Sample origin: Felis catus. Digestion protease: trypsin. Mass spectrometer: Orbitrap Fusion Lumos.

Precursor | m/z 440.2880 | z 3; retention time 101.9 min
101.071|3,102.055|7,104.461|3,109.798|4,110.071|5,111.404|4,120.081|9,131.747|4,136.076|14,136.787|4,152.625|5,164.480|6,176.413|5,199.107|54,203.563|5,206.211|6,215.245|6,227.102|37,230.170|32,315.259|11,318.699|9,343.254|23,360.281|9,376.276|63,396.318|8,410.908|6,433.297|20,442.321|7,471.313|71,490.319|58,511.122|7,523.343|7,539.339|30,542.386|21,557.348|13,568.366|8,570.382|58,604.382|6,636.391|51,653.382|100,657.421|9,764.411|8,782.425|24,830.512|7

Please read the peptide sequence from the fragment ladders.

With a charge of 3+, the precursor at m/z 440.2880 amounts to 1317.842 Da as a neutral molecule.

y ions, from the C-terminus, starting at water plus a proton (19.018):
y1 376.276: +357.258 = K(+229.16)
y2 539.339: +163.063 = Y
y3 636.391: +97.052 = P
From: last y ion; to: whole peptide (MH+); difference: 682.46 = residues not identified by this step

b ladder, read from the N-terminal end, beginning with a proton (1.007):
b1 343.254: +342.247 = L/I with the terminal +229.16
b2 471.313: +128.059 = Q
b3 570.382: +99.069 = V

b 570.382 plus y 636.391 differs from the neutral mass plus two protons by 113.08 = L/I

Calculated mass 1317.843 Da; matched peptide [TMT6plex]-IQVLPYK[TMT6plex]. Note that the steps do not separate L from I.

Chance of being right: 95%
Fragment ions:
ion	m/z
immonium Q	101.071
immonium Y	136.076
cleaved tag	230.170
a1	315.259
y3²⁺	318.699
b1	343.254
y1	376.276
b2	471.313
y2	539.339
a3	542.386
b3	570.382
y3	636.391